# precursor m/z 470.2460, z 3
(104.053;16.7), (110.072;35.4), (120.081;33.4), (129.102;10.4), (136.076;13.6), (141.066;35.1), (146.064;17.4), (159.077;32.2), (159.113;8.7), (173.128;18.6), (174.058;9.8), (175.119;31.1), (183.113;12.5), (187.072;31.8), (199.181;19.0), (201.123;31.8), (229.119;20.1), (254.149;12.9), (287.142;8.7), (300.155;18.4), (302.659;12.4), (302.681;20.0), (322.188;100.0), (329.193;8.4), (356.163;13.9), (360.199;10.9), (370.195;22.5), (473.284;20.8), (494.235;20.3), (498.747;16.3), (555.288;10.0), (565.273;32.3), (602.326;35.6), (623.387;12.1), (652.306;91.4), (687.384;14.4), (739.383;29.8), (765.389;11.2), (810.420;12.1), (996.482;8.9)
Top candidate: ADLLDAAHELANR, 99%
Mass error: +3.9 ppm
Explained intensity: 34%
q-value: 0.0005
Measured neutral mass: 1407.716 Da
Order taken from the database: A1-D2, D5-A6, A11-N12
Peak identities: y5 = 602.326 | Imm-H = 110.072 | a2 = 159.077 | b2 = 187.072 | y1 = 175.119 | y6 = 739.383 | y6(2+) = 370.195 | y4 = 473.284 | b3 = 300.155 | y9(2+) = 498.747 | y7 = 810.420 | y3 = 360.199 | y10(2+) = 555.288 | y9 = 996.482

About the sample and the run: Recorded for this sample: organism: mouse gut metagenome; material: faeces. The peptides come from proteins digested with trypsin. The mass spectrometer used was Q Exactive HF, with HCD as the fragmentation method.